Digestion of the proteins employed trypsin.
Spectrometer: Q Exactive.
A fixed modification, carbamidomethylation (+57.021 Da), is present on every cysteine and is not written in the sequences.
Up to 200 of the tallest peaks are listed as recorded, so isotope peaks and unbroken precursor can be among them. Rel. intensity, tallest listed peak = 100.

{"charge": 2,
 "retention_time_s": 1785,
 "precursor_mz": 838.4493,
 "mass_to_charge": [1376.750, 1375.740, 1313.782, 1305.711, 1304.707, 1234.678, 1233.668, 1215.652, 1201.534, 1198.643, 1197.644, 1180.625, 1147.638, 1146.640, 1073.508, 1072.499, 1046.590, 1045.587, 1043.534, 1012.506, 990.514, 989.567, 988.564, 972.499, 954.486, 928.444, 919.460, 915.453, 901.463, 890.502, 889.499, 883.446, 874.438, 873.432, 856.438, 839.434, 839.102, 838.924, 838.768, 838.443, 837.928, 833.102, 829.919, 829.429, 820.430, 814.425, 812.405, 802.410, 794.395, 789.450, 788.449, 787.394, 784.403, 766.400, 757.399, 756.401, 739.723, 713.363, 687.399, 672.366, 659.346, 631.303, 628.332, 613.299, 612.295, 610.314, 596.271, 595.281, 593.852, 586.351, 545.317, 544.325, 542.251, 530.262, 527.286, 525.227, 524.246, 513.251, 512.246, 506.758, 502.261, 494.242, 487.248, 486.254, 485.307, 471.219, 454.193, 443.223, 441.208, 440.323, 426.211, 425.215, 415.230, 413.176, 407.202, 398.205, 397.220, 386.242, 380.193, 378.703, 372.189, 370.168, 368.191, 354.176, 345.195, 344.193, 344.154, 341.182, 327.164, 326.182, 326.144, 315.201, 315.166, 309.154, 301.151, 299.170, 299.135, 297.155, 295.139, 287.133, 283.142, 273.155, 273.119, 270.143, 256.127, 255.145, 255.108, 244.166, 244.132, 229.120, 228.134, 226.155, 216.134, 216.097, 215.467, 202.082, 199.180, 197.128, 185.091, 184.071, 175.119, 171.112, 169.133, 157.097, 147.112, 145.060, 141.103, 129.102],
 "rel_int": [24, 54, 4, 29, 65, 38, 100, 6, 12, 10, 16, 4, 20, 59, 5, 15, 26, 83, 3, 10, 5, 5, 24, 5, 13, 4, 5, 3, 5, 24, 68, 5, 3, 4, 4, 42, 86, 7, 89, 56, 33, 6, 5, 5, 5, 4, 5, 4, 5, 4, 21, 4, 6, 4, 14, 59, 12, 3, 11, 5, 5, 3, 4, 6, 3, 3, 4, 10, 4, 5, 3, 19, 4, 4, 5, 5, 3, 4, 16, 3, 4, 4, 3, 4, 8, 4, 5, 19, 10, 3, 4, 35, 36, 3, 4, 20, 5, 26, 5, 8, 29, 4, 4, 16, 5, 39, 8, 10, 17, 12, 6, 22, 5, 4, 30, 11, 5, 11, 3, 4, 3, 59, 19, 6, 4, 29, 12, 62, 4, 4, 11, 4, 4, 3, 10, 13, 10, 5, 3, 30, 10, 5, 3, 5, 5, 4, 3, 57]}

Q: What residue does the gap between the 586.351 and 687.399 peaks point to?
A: The gap is 101.048, which matches threonine (T), residue mass 101.048.

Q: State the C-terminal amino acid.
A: K, lysine.

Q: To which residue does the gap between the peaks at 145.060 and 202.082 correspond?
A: Taking the difference yields 57.022, in agreement with glycine (G), residue mass 57.021.

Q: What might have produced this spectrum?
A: GSGVAASTGVTTTTVAAPK
Certainty: firm, 99%

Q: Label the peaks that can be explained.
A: y1-18 = 129.102; b2 = 145.060; y1 = 147.112; internal-GV = 157.097; internal-VA = 171.112; b3-18 = 184.071; b3 = 202.082; y2-18 = 226.155; internal-GVA = 228.134; y2 = 244.166; a4 = 273.155; b4-18 = 283.142; internal-GVAA = 299.170; b4 = 301.151; internal-SGVA = 315.166; y3 = 315.201; a5 = 344.193; a5 13C = 345.195; b5-18 = 354.176; b5 = 372.189; y4 = 386.242; a6 = 415.230; b6-18 = 425.215; b6 = 443.223; y5 = 485.307; a7 = 502.261; b7-18 = 512.246; b7-18 13C = 513.251; b7 = 530.262; y6 = 586.351; b8-18 = 613.299; b8 = 631.303; y7 = 687.399; b10 = 787.394; y8 = 788.449; y8 13C = 789.450; precursor-18^2 = 829.429; precursor^2 = 838.443; y9 = 889.499; y9 13C = 890.502; y10 = 988.564; y10 13C = 989.567; y11 = 1045.587; y11 13C = 1046.590; y12 = 1146.640; y12 13C = 1147.638; y13-18 = 1215.652; y13 = 1233.668; y13 13C = 1234.678; y14 = 1304.707; y14 13C = 1305.711; y15 = 1375.740; y15 13C = 1376.750

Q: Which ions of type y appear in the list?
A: y1, y2, y3, y4, y5, y6, y7, y8, y9, y10, y11, y12, y13, y14 and y15.

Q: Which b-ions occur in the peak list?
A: b2, b3, b4, b5, b6, b7, b8 and b10.

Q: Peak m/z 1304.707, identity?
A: The signal at m/z 1304.707 is annotated y14: the last 14 residues (ASTGVTTTTVAAPK), charge 1+.